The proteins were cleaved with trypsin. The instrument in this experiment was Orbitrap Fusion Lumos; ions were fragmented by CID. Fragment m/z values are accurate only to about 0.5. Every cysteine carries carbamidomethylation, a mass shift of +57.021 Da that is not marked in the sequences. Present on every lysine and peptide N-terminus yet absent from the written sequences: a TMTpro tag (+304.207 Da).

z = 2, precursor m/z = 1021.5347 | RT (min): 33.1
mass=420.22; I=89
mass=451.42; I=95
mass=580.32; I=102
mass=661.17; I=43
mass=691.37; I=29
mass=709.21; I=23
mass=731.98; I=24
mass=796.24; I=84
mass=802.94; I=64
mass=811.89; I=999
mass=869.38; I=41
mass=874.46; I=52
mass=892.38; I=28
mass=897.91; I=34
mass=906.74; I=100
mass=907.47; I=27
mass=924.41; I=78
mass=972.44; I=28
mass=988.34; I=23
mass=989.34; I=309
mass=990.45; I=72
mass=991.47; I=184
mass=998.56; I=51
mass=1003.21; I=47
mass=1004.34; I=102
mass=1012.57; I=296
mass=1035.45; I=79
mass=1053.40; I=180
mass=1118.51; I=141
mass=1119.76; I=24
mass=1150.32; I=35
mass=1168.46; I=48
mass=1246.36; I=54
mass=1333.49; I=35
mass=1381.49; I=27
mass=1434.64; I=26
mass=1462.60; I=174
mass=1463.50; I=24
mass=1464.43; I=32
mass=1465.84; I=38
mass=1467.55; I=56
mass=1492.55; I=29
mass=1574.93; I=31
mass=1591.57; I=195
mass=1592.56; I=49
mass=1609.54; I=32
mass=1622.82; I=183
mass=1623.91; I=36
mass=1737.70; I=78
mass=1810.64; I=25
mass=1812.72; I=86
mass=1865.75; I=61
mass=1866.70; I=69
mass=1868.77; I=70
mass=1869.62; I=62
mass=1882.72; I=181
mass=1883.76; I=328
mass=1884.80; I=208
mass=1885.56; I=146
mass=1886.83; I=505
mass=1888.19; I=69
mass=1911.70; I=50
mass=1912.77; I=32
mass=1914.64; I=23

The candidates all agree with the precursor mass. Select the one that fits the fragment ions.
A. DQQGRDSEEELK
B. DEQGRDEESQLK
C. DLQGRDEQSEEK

Option: C; peptide: DLQGRDEQSEEK. How many b and y ions match? 7 for A, 6 for B and 21 for C.

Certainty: 99%
Peak identities:
- y1, 451.42
- y2, 580.32
- y3, 709.21
- y4, 796.24
- y5, 924.41
- y6, 1053.40
- y7, 1168.46
- y9, 1381.49
- y11, 1622.82
- y11^2, 811.89
- b1, 420.22
- b3, 661.17
- b5, 874.46
- b6, 989.34
- b7, 1118.51
- b8, 1246.36
- b9, 1333.49
- b10, 1462.60
- b11, 1591.57
- y5-NH3, 907.47
- y6-H2O, 1035.45
- y10-NH3, 1492.55
- b6-NH3, 972.44
- a10, 1434.64
- precursor-H2O^2, 1012.57
- b6+i, 990.45
- b10+i, 1463.50
- b11+i, 1592.56
- y11+i, 1623.91